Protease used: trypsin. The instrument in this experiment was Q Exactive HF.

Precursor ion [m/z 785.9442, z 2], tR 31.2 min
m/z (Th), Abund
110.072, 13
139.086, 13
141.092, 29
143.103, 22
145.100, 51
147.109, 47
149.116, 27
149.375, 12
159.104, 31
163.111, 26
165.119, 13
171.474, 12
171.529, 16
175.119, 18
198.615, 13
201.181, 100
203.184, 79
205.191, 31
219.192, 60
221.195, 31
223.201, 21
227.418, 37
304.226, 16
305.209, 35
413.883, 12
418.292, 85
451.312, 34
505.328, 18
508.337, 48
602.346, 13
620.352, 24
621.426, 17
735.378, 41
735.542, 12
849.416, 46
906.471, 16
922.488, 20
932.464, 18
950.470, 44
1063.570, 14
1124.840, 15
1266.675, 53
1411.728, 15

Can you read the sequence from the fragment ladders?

Neutral precursor mass: 1569.874 Da, from m/z 785.9442 at charge 2+.

y series, read from the C-terminus, starting from water plus a proton (19.018):
y1 451.312: +432.294 = K(+304.21)
y2 508.337: +57.025 = G
y3 621.426: +113.089 = L/I
Final y -> MH+: 949.46 = unidentified residues

b ions: N-terminus first, starting mass one proton (1.007):
b1 418.292: +417.285 = L/I with the terminal +304.21
b2 505.328: +87.036 = S
b3 620.352: +115.024 = D
b4 735.378: +115.026 = D
b5 849.416: +114.038 = N
b6 950.470: +101.054 = T
b7 1063.570: +113.100 = L/I
Between the last b ion and the whole peptide (MH+ - H2O): 489.30 = unidentified residues

Answer: the peptide is [+304.2054]-LSDDNTIGK[+304.2054], with calculated mass 1569.882 Da. The ladders do not distinguish L from I.

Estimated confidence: very high
Matched peaks: 451.312 = y1, 508.337 = y2, 621.426 = y3, 418.292 = b1, 505.328 = b2, 620.352 = b3, 735.378 = b4, 849.416 = b5, 950.470 = b6, 1063.570 = b7, 602.346 = b3-18, 932.464 = b6-18, 305.209 = intact tag